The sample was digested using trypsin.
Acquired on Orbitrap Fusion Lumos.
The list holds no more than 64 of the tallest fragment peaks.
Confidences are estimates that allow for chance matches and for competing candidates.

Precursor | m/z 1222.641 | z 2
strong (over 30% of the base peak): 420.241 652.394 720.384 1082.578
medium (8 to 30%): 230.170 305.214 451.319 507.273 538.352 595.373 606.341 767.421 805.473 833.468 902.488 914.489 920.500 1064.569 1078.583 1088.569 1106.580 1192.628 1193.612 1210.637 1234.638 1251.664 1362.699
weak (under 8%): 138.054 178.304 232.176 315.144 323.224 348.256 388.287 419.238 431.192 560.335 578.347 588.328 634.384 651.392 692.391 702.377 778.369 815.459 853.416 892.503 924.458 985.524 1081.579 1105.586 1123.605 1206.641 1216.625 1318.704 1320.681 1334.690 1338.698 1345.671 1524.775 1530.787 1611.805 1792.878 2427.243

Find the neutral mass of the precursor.
Neutral mass: 2443.267 Da; formula: (m/z − 1.00728) × 2.

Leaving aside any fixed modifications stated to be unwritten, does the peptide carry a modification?
Yes, the peptide carries a TMTpro tag on the N-terminus, deamidation on N1 and a TMTpro tag on K17.

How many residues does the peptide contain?
Its length is 17 residues.

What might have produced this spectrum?
(+304.21)-N(+0.98)SVNLSWQQPAFDGGSK(+304.21) (confidence 99%)

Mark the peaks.
* 420.241 = b1
* 1082.578 = y8
* 652.394 = y4
* 720.384 = b4
* 833.468 = b5
* 451.319 = y1
* 767.421 = y5
* 920.500 = b6
* 1234.638 = b8
* 1193.612 = y9-17
* 1362.699 = b9
* 507.273 = b2
* 914.489 = y6
* 902.488 = b6-18
* 305.214 = cleaved tag
* 805.473 = a5
* 538.352 = y2
* 1106.580 = b7
* 606.341 = b3
* 595.373 = y3
* 1078.583 = a7
* 1088.569 = b7-18
* 1064.569 = y8-18
* 1210.637 = y9
* 1192.628 = y9-18
* 1338.698 = y10
* 985.524 = y7
* 1524.775 = y11
* 1345.671 = b9-17
* 578.347 = a3
* 892.503 = a6
* 1320.681 = y10-18
* 692.391 = a4
* 634.384 = y4-18
* 1206.641 = a8
* 315.144 = internal-WQ
* 1611.805 = y12
* 588.328 = b3-18
* 1216.625 = b8-18
* 431.192 = internal-PAFD
* 1530.787 = b11
* 815.459 = b5-18
* 1792.878 = b13
* 702.377 = b4-18

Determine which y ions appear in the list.
y1, y2, y3, y4, y5, y6, y7, y8, y9, y10, y11 and y12.

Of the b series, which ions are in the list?
b1, b2, b3, b4, b5, b6, b7, b8, b9, b11 and b13.

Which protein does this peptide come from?
Titin (Ttn, A2ASS6), residues 28571 to 28587.

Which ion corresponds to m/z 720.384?
m/z 720.384 is assigned as b4, that is, the first 4 residues (NSVN), charge 1+.